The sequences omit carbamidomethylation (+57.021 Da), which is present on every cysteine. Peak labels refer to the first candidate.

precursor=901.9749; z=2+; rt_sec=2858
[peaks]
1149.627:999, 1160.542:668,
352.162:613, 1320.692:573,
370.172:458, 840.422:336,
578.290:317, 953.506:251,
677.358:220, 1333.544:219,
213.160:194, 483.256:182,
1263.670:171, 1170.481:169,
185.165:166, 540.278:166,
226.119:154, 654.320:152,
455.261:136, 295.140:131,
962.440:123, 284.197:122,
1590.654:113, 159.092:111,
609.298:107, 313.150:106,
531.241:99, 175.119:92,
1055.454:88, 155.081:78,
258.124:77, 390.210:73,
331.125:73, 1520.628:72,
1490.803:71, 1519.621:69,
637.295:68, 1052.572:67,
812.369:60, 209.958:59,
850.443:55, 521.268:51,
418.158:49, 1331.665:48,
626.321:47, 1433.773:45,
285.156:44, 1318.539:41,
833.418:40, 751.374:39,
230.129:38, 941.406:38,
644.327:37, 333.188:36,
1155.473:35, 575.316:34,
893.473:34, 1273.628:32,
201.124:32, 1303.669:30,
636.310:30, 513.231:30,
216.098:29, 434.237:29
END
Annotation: 155.081: b2, 175.119: y1, 185.165: internal VL-28, 213.160: internal VL, 216.098: internal GAS, 226.119: b3, 285.156: a4, 295.140: b4-18, 313.150: b4, 333.188: y3, 352.162: b5-18, 370.172: b5, 434.237: y4, 455.261: a6, 483.256: b6, 521.268: y5, 540.278: b7, 575.316: y11^2+, 578.290: y6, 636.310: b8-18, 637.295: b8-17, 654.320: b8, 677.358: y7, 751.374: b9, 833.418: b10-17, 840.422: y8, 850.443: b10, 953.506: y9, 1052.572: y10, 1149.627: y11, 1263.670: y12, 1303.669: y13-17, 1320.692: y13, 1433.773: y14, 1490.803: y15
Leading candidate: (+26)-AGASGIGNPVLYVGSTTGR (confidence 90%)
Modified residues: an acetaldehyde adduct on the N-terminus
Monoisotopic mass: 1801.9323 Da
Error: +1.7 ppm
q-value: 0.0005
Species: Synechocystis sp.
Order taken from the database: A1-G2, T17-G18

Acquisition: The biological material was derived from Synechocystis sp. PCC 6803 substr. GT-I. Conditions of this sample: strain: PCC 6803 substrain GT-I; material: cells; medium: BG-11; setting: turbidostat photobioreactor, artificial day-night light regime, 7% CO2. Peptides were generated by digestion with trypsin. The peptide ions were fragmented by HCD; the mass spectrometer was Q Exactive HF.